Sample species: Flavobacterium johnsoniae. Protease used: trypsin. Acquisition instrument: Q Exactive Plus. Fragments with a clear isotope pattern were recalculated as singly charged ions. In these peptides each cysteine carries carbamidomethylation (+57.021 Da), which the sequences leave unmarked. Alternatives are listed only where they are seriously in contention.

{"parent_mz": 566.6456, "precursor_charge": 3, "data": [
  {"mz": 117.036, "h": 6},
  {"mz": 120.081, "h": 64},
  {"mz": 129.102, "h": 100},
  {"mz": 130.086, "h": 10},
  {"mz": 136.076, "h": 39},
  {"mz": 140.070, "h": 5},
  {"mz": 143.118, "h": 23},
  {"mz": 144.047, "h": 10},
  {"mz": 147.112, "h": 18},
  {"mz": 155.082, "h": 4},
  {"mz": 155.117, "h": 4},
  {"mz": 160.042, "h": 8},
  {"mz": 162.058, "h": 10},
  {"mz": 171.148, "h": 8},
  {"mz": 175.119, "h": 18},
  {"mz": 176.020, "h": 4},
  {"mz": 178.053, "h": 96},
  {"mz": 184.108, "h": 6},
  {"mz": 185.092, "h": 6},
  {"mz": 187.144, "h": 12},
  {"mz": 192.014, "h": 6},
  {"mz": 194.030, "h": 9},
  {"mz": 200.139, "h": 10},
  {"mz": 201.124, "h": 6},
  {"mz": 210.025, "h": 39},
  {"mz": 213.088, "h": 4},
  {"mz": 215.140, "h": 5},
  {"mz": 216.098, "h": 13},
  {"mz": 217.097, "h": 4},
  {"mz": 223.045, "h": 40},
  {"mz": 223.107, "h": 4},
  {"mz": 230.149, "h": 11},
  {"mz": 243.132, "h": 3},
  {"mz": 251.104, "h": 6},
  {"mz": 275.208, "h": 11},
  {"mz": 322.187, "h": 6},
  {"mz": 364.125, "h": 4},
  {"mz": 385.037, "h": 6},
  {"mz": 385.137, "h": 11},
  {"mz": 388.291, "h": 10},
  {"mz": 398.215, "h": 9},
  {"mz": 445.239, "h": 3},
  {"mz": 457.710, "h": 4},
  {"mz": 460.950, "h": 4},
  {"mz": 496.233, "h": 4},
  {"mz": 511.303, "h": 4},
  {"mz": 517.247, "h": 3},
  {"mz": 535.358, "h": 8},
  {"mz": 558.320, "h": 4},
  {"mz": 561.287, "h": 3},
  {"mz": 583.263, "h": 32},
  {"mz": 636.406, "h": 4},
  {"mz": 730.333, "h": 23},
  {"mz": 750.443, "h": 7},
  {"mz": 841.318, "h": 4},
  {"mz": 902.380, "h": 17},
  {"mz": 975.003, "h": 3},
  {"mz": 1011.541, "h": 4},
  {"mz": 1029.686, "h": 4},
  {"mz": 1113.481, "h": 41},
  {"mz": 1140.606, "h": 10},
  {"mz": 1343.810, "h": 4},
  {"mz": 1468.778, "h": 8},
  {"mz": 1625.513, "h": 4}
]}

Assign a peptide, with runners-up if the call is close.
- TKTNIENFNTFLKK, 99%

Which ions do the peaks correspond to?
120.081: Imm-F; 129.102: y1-H2O; 130.086: y1-NH3; 147.112: y1; 230.149: b2; 275.208: y2; 388.291: y3; 445.239: b4; 535.358: y4; 558.320: b5; 636.406: y5; 750.443: y6; 1140.606: y9; 1468.778: y12

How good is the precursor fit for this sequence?
By calculation the m/z is 566.6455, which means an error of +0.1 ppm.